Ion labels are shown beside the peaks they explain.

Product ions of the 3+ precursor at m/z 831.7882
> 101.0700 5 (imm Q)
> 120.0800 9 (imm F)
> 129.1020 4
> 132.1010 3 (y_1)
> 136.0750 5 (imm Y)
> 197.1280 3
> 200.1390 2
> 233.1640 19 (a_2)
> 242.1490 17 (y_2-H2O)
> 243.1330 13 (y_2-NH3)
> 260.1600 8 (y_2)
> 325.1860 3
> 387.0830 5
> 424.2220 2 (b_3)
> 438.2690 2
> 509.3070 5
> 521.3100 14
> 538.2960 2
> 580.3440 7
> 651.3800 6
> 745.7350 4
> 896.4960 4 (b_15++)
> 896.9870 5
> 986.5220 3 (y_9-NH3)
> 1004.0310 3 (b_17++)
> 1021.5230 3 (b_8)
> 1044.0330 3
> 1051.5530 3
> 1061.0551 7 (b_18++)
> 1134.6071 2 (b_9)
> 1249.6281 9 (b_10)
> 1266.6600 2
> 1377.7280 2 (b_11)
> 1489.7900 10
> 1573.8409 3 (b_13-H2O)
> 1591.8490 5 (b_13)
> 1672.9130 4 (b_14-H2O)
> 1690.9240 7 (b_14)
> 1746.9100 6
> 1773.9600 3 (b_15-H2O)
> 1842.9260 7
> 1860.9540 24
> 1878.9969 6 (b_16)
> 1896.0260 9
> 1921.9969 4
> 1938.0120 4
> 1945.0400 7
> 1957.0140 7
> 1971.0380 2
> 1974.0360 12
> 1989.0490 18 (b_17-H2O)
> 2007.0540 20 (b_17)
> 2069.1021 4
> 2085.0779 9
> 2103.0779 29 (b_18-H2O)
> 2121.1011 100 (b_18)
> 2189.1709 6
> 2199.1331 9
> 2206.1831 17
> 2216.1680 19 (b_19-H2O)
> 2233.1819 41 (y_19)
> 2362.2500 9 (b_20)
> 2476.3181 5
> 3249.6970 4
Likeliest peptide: FLYQQQGRLDKLTVTSQNLQL
Confidence in the match: 0.99
Mods: none
Molecular formula: C111H181N31O34
Theoretical neutral mass: 2492.3387 Da
Precursor mass error: +1.6 ppm
Share of listed intensity explained: 63%
Protein match: HLA class II histocompatibility antigen gamma chain (CD74, P04233)
Observed mass: 2492.343 Da

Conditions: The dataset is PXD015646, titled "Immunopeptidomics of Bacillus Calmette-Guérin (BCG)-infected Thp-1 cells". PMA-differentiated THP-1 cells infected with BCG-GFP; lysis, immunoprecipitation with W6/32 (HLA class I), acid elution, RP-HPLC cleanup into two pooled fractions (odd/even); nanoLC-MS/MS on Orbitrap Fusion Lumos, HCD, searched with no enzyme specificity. Sample conditions: organism: Homo sapiens infected with Mycobacterium bovis BCG; strain: THP-1; material: macrophage-like cells (PMA-differentiated); treatment: infection with BCG-GFP; extract: HLA class I-bound peptides (W6/32 immunoprecipitation); fraction: pooled even HPLC fractions. Protease treatment was omitted before the peptides were measured. Acquisition instrument: Orbitrap Fusion Lumos.